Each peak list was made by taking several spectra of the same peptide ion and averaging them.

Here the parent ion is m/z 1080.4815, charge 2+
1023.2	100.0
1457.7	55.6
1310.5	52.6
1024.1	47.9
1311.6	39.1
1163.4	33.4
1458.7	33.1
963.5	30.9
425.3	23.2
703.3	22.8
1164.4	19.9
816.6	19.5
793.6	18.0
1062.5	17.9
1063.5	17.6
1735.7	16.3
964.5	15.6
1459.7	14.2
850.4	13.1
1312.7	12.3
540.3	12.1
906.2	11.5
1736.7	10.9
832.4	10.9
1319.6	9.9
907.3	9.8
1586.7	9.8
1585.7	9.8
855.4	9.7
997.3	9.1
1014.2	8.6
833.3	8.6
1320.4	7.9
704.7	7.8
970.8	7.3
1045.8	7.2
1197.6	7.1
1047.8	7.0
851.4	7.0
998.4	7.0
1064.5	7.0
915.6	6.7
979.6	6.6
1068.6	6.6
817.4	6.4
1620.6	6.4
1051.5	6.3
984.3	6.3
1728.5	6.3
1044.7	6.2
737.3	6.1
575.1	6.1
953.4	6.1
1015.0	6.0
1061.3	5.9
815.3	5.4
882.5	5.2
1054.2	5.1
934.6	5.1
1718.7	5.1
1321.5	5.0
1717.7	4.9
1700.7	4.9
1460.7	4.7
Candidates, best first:
#1 DSEQDKFFAEFLYDYSR, 0.99
Monoisotopic mass: 2158.9484 Da
Share of listed intensity explained: 67%
Bond coverage: 11 of 16
Protein: Afamin (Afm, P36953)
Location: 344-360
Species: Rattus norvegicus
Residues whose order the peaks leave open: S2-Q4, L12-Y13, Y15-R17
What each peak is:
m/z 425.3: y3
m/z 540.3: y4
m/z 575.1: b5
m/z 703.3: y5 or b6
m/z 793.6: y12(2+)
m/z 816.6: y6
m/z 817.4: y6+i
m/z 832.4: b7-H2O
m/z 850.4: b7
m/z 851.4: b7+i
m/z 906.2: y14-H2O(2+)
m/z 963.5: y7
m/z 964.5: y7+i
m/z 1014.2: y16-H2O(2+)
m/z 1023.2: y16(2+)
m/z 1051.5: b9-NH3
m/z 1068.6: b9
m/z 1163.4: y9
m/z 1164.4: y9+i
m/z 1197.6: b10
m/z 1310.5: y10
m/z 1311.6: y10+i
m/z 1457.7: y11
m/z 1458.7: y11+i
m/z 1585.7: y12
m/z 1586.7: y12+i
m/z 1700.7: y13
m/z 1717.7: b14-H2O
m/z 1735.7: b14
m/z 1736.7: b14+i

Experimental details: Organism of origin: Rattus norvegicus. Spectra were acquired by CID fragmentation. Fragments were measured at unit resolution, so match them within 0.5 m/z.